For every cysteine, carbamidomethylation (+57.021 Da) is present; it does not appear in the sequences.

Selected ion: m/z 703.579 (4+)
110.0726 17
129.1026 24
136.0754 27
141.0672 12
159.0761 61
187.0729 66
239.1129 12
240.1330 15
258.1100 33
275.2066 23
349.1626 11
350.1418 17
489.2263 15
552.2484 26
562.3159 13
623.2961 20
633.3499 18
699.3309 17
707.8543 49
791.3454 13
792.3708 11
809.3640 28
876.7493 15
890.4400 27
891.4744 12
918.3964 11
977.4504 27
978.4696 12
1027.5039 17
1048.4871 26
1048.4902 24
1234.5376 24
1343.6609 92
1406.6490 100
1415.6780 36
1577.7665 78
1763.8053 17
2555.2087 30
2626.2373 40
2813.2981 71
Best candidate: DAAGQQHTPAAGEYAGTGTHGAEATGEKK
How sure: fairly confident, 90%
Mods: none
Elemental formula: C116H179N37O45
Calculated mass: 2810.2856 Da
Residues the ladder does not order: D1-A2, G4-T8, P9-A10, G12-E13, G16-T19, G21-E23, T25-E27
Peaks accounted for: [(110.0726, "H immonium"), (129.1026, "y1-H2O"), (136.0754, "Y immonium"), (159.0761, "a2"), (187.0729, "b2"), (239.1129, "internal-HT"), (240.1330, "internal-PAA"), (258.1100, "b3"), (275.2066, "y2"), (489.2263, "b10^2+"), (562.3159, "y5"), (633.3499, "y6"), (699.3309, "precursor-NH3^4+"), (707.8543, "y15^2+"), (791.3454, "b8-H2O"), (809.3640, "b8"), (890.4400, "y9"), (977.4504, "b10"), (1027.5039, "y10"), (1048.4871, "b11"), (1234.5376, "b13"), (1343.6609, "y14"), (1577.7665, "y16"), (1763.8053, "y18")]

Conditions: Sample details: organism: Hordeum vulgare; material: seed embryo; extract: phosphopeptide enrichment (HAMMOC). Proteolysis was carried out with trypsin. Instrument | TripleTOF 5600.